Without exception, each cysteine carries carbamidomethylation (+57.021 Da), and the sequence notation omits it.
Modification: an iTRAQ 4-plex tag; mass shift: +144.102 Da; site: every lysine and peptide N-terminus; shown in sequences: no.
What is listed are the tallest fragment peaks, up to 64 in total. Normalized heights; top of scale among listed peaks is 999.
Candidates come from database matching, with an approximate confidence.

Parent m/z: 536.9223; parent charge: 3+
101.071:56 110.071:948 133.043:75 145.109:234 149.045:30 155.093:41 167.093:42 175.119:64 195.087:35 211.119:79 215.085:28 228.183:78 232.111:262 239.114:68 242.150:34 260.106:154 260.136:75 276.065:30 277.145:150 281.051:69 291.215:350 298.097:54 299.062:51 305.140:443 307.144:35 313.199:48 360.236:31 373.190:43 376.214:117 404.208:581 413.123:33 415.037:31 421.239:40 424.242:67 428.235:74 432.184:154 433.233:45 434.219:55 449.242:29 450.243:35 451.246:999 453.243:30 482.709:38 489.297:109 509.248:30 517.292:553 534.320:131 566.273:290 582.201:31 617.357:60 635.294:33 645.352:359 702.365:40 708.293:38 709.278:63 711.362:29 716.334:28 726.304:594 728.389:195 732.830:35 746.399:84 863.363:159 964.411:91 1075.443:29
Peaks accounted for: Imm-Q = 101.071, Imm-H = 110.071, Imm-C(cam) = 133.043, tag ion = 145.109, internal TH-CO = 211.119, internal TH = 239.114, internal LQ = 242.150, internal CD = 276.065, a1 = 277.145, y1 = 291.215, internal HC = 298.097, b1 = 305.140, a2 = 376.214, b2 = 404.208, internal HCD = 413.123, y5++ = 432.184, y2-H2O = 433.233, y2-NH3 = 434.219, y2 = 451.246, y6++ = 482.709, a3 = 489.297, b3 = 517.292, y3 = 566.273, a4 = 617.357, b4 = 645.352, y4-H2O = 708.293, y4-NH3 = 709.278, y4 = 726.304, b5-H2O = 728.389, b5 = 746.399, y5 = 863.363, y6 = 964.411, y7-NH3 = 1075.443
Shortlist:
1. CVLQTHCDCK (confidence 0.99)
Mods: only the fixed ones | Chemical formula: C59[13C]6H109N19[15N]2O20S3 | Mass error: -0.7 ppm | Explained intensity: 80% | Order taken from the database: none

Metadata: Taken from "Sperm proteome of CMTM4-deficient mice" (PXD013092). Organism: Mus musculus. Cleaved with trypsin. Tandem mass spectra were obtained on Q Exactive.